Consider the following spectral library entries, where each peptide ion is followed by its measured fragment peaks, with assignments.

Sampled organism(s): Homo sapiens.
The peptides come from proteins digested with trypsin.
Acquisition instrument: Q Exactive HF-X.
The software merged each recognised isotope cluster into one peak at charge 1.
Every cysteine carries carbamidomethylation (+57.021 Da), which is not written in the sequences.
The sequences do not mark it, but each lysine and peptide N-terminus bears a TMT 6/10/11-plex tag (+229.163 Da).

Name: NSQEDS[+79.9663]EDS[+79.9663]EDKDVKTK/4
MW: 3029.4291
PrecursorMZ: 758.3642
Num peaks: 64
102.055 1 imm. E
110.071 2
157.133 2
158.136 3
159.133 3
175.119 2
175.156 2
176.160 4
188.160 2
230.171 18 intact tag
344.214 4 b1
376.276 3 y1
431.246 2 b2
477.324 2 y2
559.306 2 b3
623.409 2
688.348 2 b4
720.461 1
776.524 2
803.375 5 b5
872.394 2 b6-H3PO4
933.651 22 y4
1001.433 1 b7-H3PO4
1048.678 2 y5
1116.466 2 b8-H3PO4
1248.810 5
1405.936 14 y6
1429.553 2
1486.929 1
1520.962 3 y7
1544.873 1
1561.901 1
1650.006 4 y8
1720.031 10
1738.040 3
1818.025 2
1835.057 4
1902.844 5
1919.848 2
1964.103 3
2033.123 6
2107.167 2
2131.113 2
2148.146 2
2492.283 2
2503.212 3
2521.228 5
2606.323 4
2642.333 2
2660.344 13
2678.362 41
2696.374 9
2707.362 1
2758.319 2
2776.340 5
2791.465 1
2800.461 2
2817.476 18
2835.489 100
2853.499 29
2871.510 2
2915.456 5
2933.467 18
2951.476 2
Chance of being right: 99%

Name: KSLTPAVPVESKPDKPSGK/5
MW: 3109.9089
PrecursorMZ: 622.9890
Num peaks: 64
141.102 3 int PA-CO
158.136 4
159.133 7
169.097 12 int PA
169.134 4 int VP-CO
176.160 5
188.160 4
197.129 4 int VP
230.170 33 intact tag
268.166 3 int PAV
559.434 5 a1
587.428 5 b1
610.381 4
617.383 13 y4
619.588 4 prec-NH3^5
674.460 7 b2
689.434 5
689.577 6
689.720 10
689.863 13
690.007 16
690.149 6
690.291 4
759.549 14 a3
770.461 5 int PVESK
787.544 16 b3
816.513 9
844.566 5
860.597 13 a4
870.581 3 b4-H2O
888.592 35 b4
902.156 3
974.640 38 y5
982.543 6
1028.688 8 a6
1029.594 4
1056.682 49 b6
1127.755 9 a7
1155.751 40 b7
1186.720 25 y7
1518.979 3
1631.010 14 y9
1760.052 7 y10
1799.048 32
1926.199 3
1956.175 77 y12
2055.241 5 y13
2066.210 5
2137.284 6 b14
2223.333 19 y15
2296.420 3
2324.385 4 y16
2331.936 13
2390.423 8
2453.523 7
2490.065 17
2490.341 70
2494.541 3 b15
2796.667 21
2882.753 5
2909.770 4
2935.777 5
2953.792 100
3549.350 4
Chance of being right: 99%

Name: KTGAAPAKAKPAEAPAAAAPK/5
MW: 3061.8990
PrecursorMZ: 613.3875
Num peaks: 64
115.086 2 int AA-CO
141.102 4 int AP-CO
143.081 3 int AA
152.057 4
169.097 8 int AP
176.160 2
230.170 21 intact tag
237.168 24 y2++
240.134 6 int AAP
311.171 4 int AAPA
315.203 2
316.199 4
376.276 22 y1
382.208 2 int PAAAA
473.328 81 y2
544.365 15 y3
559.433 2 a1
587.427 3 b1
615.403 11 y4
686.440 6 y5
757.477 4 y6
788.539 2 a4
816.533 4 b4
854.530 5 y7
859.575 2 a5
887.571 7 b5
1412.918 3 b8
1483.956 2 b9
1683.084 4
1813.217 3 a10
1841.213 15 b10
1852.180 2
1953.224 4
1981.216 15
1981.308 3 a12
2009.303 8 b12
2023.264 2
2051.254 4
2052.256 13
2110.351 20 a13
2138.346 74 b13
2149.311 4
2165.388 3
2181.388 22 a14
2192.352 4 b14-NH3
2209.383 79 b14
2220.347 11
2262.446 4
2263.391 3
2278.441 3 a15
2290.381 2
2291.375 8
2306.436 26 b15
2349.479 22 a16
2362.421 6
2377.473 100 b16
2420.514 12 a17
2448.509 81 b17
2451.927 4
2491.553 2 a18
2519.547 29 b18
2590.583 5 b19
2748.649 4
2905.782 13
Chance of being right: 99%

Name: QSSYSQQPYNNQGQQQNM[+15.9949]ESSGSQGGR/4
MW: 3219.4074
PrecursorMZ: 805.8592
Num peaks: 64
101.071 43 imm. Q
136.076 74 imm. Y
146.092 8
175.119 14 y1
181.061 9
198.087 12 int SQ-H2O
209.523 11
216.098 30 int SQ
229.093 8 int NN
230.170 18 intact tag
232.141 9 y2
233.129 35 int PY-CO
239.114 13
240.098 20
243.109 10 int NQ
257.125 17 int QQ
261.124 15 int PY
289.162 34 y3
327.130 16
358.229 22 b1
375.167 22 int PYN
417.221 14 y4
445.261 20 b2
489.210 14 int PYNN
504.253 15 y5
514.283 34 b3-H2O
532.293 89 b3
561.274 38 y6
600.242 9
617.267 13 int PYNNQ
648.307 47 y7
667.362 27 a4
677.346 24 b4-H2O
695.357 100 b4
708.222 10
708.422 9
711.624 13
711.823 14
727.817 13
728.016 8
731.217 9
731.618 9
735.339 72 y8
754.394 11 a5
764.378 44 b5-H2O
782.389 70 b5
799.414 11
846.369 10 y9-H2O
864.383 41 y9
882.452 17 a6
892.437 27 b6-H2O
910.448 54 b6
927.474 16
947.419 20 y10-CH4SO
1003.470 8
1010.509 13 a7
1011.420 10 y10
1038.507 68 b7
1061.462 30 y11-CH4SO
1125.460 12 y11
1189.524 10 y12-CH4SO
1454.225 10
1502.658 11 y15-CH4SO
3406.938 9
Chance of being right: 99%